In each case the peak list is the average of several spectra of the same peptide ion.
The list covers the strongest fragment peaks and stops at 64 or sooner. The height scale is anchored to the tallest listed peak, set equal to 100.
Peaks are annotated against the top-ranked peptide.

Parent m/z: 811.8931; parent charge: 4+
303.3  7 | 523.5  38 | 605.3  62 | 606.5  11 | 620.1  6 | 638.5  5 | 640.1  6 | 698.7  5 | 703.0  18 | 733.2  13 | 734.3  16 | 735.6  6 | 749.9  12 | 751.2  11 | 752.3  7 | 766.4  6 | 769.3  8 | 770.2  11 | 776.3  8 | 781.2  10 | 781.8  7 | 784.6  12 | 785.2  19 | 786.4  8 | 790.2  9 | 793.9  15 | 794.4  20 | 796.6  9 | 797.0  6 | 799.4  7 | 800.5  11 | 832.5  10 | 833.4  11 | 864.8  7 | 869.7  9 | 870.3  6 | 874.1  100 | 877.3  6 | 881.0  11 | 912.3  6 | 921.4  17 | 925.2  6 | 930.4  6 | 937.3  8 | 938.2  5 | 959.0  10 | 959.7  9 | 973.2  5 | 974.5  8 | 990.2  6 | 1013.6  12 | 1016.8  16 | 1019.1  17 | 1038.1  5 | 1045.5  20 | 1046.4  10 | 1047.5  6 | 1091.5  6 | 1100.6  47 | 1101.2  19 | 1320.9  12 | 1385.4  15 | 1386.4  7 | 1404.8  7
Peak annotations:
ion	m/z
y15^2+	874.1
y5	605.3
b19^2+	1100.6
y9^2+	523.5
y9	1045.5
y12^2+	703.0
b16^2+ or y16-18^2+	921.4
b18^2+	1019.1
y6	734.3
y18^2+	1016.8
b12 or y24^2+	1385.4
b6-18	733.2
b13^2+	749.9
b23^2+	1320.9
y7	833.4
y14-18^2+	800.5
b6	751.2
y20^3+	770.2
y9 13C	1046.4
y17^2+	959.0
y23^3+	869.7
b8	937.3
y12	1404.8
b6 13C	752.3
y5^2+	303.3
b19-18^2+	1091.5
b5-18	620.1
b8 13C	938.2
Sequence: EMVDYIADYLDGIEGRPVYPDVEPGYLR
How sure: 0.99
Elemental formula: C147H218N34O47S; Calculated monoisotopic mass: 3243.5434 Da; Share of listed intensity explained: 63%; Backbone bonds with an ion: 12 of 27; Protein match: Aromatic-L-amino-acid decarboxylase (Ddc, P14173); Residues: 12-39; Taxon: Rattus norvegicus; Residues whose order the peaks leave open: E1-Y5, A7-D8, Y9-L10, G12-I13, E14-R16, P17-V18, P20-D21, P24-R28

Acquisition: Sample from Rattus norvegicus. Fragmentation by CID. Low-resolution MS/MS; allow 0.5 m/z on fragment masses.